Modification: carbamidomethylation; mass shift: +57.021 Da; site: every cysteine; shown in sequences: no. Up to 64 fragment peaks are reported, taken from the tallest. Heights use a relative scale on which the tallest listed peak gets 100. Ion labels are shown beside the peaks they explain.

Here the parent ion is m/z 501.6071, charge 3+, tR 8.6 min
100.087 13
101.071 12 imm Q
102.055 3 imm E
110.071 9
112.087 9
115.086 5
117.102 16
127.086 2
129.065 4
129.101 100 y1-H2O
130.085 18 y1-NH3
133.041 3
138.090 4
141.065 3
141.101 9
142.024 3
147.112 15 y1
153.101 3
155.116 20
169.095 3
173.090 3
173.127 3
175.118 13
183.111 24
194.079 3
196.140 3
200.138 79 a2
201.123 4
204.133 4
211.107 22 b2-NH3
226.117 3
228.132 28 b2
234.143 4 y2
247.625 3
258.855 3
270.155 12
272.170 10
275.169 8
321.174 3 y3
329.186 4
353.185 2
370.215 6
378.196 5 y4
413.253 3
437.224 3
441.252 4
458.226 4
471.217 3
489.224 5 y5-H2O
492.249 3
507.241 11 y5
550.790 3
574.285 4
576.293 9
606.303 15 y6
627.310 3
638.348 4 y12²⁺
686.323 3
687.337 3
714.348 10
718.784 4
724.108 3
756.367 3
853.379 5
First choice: VQLKDGQKVEGSSK (99%)
Chemical formula: C63H111N19O23 | Precursor error: -7.0 ppm | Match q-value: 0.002 | Source protein: ATP-dependent zinc metalloprotease FtsH (ftsH, Q9X8I4) | Protein positions: 55-68

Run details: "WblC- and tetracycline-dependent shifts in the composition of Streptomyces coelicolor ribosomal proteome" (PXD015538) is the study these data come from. Sample source (organism): Streptomyces coelicolor A3(2). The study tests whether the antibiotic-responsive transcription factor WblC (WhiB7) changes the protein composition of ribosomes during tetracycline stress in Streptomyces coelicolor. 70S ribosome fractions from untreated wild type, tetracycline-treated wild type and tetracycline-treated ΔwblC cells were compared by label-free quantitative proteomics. Sample details: strain: A3(2); material: 70S ribosome fraction; genotype: wblC deletion mutant; treatment: tetracycline; dose: 0.25 µg/ml; time: 2 h. Digestion: trypsin. The measurements used Q Exactive as the mass spectrometer and HCD for fragmentation.